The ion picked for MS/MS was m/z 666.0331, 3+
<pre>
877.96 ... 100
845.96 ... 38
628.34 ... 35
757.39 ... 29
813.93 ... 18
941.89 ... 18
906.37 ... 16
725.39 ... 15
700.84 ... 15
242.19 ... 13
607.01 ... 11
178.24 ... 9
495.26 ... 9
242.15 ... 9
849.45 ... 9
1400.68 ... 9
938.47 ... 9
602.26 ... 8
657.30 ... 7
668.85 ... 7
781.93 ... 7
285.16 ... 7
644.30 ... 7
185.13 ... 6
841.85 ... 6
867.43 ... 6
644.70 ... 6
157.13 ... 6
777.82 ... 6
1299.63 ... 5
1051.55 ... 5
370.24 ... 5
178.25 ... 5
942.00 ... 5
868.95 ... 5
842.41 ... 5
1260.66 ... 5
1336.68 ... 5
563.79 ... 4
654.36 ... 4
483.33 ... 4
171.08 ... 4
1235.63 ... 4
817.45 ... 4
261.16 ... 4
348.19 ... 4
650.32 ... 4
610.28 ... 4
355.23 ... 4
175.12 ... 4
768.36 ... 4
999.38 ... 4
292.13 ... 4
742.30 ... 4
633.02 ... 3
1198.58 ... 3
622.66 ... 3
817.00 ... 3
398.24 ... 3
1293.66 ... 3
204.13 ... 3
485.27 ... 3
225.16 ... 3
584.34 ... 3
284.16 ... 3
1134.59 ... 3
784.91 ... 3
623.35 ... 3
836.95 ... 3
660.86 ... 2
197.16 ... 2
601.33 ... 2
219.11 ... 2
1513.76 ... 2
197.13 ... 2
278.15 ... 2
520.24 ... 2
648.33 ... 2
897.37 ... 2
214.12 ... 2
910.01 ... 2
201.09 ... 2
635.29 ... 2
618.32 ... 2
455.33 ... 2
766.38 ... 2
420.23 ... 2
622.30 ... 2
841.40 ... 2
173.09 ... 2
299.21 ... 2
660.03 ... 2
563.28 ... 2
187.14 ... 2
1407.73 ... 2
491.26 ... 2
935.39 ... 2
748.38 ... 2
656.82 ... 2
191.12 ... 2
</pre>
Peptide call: LKGAILTTM[Oxidation]LATRN[Deamidated]FSGGK
Confidence: secure, 99%
Other possibilities: none found
Elemental formula: C87H150N24O27S; Error: -2.4 ppm; Source protein: Calcium/calmodulin-dependent protein kinase type II subunit alpha (CAMK2A, Q9UQM7); Residues: 299-317
Identified fragments: y2 (204.13); y3 (261.16); y4 (348.19); y5 (495.26); y6 (610.28); y7 (766.38); y8 (867.43); y9 (938.47); y10 (1051.55); y11 (1198.58); y12 (1299.63); y12^2 (650.32); y13 (1400.68); y13^2 (700.84); y14 (1513.76); y14^2 (757.39); y15^2 (813.93); y16^2 (849.45); y17^2 (877.96); y18^2 (942.00); y18^3 (628.34); b2 (242.19); b3 (299.21); b4 (370.24); b5 (483.33); y7-18 (748.38); y11-64 (1134.59); y12-64 (1235.63); y12-64^2 (618.32); y13-64 (1336.68); y13-64^2 (668.85); y14-64^2 (725.39); y15-64^2 (781.93); y16-64^2 (817.45); y17-64^2 (845.96); y17-18^2 (868.95); y18-64^2 (910.01); b2-17 (225.16); a5 (455.33); precursor-64^3 (644.70); precursor-18^3 (660.03); int(AI-28) (157.13); int(AT) (173.09); int(AI) (185.13); int(GAI) (242.15); int(FSG) (292.13); int(GAIL) (355.23)

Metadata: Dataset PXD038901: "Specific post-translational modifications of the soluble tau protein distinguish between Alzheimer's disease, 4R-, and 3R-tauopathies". The sample was taken from Homo sapiens. Experimental condition: material: post mortem brain cortex. Enzyme used for proteolysis: trypsin. Fragmentation: HCD; instrument: Orbitrap Fusion Lumos.